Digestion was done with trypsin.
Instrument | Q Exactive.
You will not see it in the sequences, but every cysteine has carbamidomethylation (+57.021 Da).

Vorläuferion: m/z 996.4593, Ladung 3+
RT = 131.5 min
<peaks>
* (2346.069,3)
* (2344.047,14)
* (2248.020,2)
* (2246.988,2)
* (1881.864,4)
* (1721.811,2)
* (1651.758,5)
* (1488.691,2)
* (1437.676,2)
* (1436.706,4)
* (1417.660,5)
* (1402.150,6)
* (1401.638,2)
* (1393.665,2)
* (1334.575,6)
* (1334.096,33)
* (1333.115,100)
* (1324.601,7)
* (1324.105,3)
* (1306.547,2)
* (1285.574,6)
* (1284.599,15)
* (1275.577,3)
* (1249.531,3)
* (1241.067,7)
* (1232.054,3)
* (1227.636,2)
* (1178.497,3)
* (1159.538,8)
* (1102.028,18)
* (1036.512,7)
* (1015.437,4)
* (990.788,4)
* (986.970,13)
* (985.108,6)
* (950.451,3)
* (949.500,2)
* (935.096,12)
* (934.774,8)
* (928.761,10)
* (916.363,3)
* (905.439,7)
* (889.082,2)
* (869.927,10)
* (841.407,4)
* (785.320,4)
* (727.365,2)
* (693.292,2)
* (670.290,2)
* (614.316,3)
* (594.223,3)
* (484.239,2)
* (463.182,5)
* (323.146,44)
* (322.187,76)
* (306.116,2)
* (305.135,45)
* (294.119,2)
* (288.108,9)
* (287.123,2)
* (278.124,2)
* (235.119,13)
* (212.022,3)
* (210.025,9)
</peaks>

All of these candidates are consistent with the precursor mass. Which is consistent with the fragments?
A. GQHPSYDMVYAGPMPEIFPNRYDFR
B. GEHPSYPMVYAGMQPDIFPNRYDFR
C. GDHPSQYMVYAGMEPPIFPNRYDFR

A fits best. Count the b and y ions that match: 24 for A, 4 for B and 16 for C.

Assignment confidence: 99%
Peak assignments: {"y22^2+": 1333.12, "y2": 322.19, "b3-H2O": 305.14, "b3": 323.15, "y18^2+": 1102.03, "y21^2+": 1284.60, "int. HP": 235.12, "y16^2+": 986.97, "y14^2+": 869.93, "y19^2+": 1159.54, "y15^2+": 905.44, "b23-H2O^2+": 1324.60, "y20^2+": 1241.07, "y17^2+": 1036.51, "y23^2+ 13C": 1402.15, "int. PSYD": 463.18, "b9": 1015.44, "y13^2+": 841.41, "b7": 785.32, "y11-NH3": 1436.71, "parent-NH3^3+": 990.79, "y21-H2O^2+": 1275.58, "y9^2+": 614.32, "int. PSYDM": 594.22, "b10": 1178.50, "b11": 1249.53, "y20-H2O^2+": 1232.05, "y7-NH3": 950.45, "y22-H2O^2+": 1324.11, "b8": 916.36, "y23^2+": 1401.64, "y11^2+": 727.37, "y9": 1227.64, "b3-NH3": 306.12, "b13-H2O^2+": 693.29, "y14-NH3": 1721.81, "y22^3+": 889.08, "b6": 670.29, "y7^2+": 484.24, "b12": 1306.55}